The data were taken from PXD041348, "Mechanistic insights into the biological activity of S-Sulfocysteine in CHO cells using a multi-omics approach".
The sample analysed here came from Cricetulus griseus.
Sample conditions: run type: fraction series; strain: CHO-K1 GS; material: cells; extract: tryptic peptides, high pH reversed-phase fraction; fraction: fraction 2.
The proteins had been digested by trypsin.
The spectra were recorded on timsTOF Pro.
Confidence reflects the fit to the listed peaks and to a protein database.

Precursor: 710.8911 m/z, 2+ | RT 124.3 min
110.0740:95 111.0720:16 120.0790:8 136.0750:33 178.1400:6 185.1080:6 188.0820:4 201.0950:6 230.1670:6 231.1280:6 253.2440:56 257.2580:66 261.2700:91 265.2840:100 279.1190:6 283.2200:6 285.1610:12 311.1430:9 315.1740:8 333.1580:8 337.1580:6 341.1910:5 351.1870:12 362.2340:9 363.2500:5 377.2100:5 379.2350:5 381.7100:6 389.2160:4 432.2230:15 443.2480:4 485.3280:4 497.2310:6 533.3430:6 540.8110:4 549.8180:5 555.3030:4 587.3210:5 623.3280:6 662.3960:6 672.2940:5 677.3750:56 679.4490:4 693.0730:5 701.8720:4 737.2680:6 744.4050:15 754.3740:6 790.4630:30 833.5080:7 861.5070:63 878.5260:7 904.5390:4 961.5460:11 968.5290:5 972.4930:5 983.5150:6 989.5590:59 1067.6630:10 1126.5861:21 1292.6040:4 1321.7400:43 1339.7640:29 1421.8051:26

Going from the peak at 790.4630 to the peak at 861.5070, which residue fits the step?
A residue mass of 71.0371, that of alanine (A), matches the observed gap of 71.0440.

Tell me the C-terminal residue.
Residue: leucine or isoleucine (L/I).

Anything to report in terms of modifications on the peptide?
Yes. The peptide carries the following: a TMTpro tag on the N-terminus.

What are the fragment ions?
110.0740 [immonium H]; 861.5070 [b6]; 989.5590 [b7]; 677.3750 [b4]; 136.0750 [immonium Y]; 790.4630 [b5]; 744.4050 [y6]; 432.2230 [y3]; 362.2340 [b1]; 833.5080 [a6]; 555.3030 [b8-NH3^2]

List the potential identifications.
[TMTpro]-GISDLAQHYL
Estimated probability: 0.95